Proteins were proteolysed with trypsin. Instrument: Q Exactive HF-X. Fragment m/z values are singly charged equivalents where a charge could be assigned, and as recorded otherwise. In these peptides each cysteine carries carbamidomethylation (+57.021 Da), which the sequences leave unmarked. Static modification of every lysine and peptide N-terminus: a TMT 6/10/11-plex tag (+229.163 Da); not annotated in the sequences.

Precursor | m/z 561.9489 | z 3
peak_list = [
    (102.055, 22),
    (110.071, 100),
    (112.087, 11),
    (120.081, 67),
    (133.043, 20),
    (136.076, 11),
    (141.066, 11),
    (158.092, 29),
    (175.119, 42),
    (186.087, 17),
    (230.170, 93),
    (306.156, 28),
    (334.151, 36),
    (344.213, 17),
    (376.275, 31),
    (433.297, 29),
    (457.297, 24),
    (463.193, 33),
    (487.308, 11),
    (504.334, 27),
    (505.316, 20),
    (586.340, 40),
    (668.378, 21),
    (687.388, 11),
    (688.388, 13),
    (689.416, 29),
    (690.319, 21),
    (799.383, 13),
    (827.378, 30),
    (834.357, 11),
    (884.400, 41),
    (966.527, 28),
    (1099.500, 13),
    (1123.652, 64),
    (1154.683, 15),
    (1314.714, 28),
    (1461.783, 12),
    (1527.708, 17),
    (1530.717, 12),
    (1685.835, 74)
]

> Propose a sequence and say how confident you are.
NLETFCEETRR
Confidence: 99%
Other contenders: -

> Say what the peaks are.
immonium E at 102.055, immonium R-NH3 at 112.087, immonium F at 120.081, immonium C(cam) at 133.043, y1-NH3 at 158.092, y1 at 175.119, intact tag at 230.170, b1 at 344.213, b2 at 457.297, b3 at 586.340, b4 at 687.388

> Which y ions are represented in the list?
y1.

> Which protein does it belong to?
Leucine--tRNA ligase, cytoplasmic (LARS1, Q9P2J5), residues 549 to 559.

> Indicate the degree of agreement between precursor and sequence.
From the calculated m/z, 561.9489, an error of 0.0 ppm follows.

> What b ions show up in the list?
b1, b2, b3 and b4.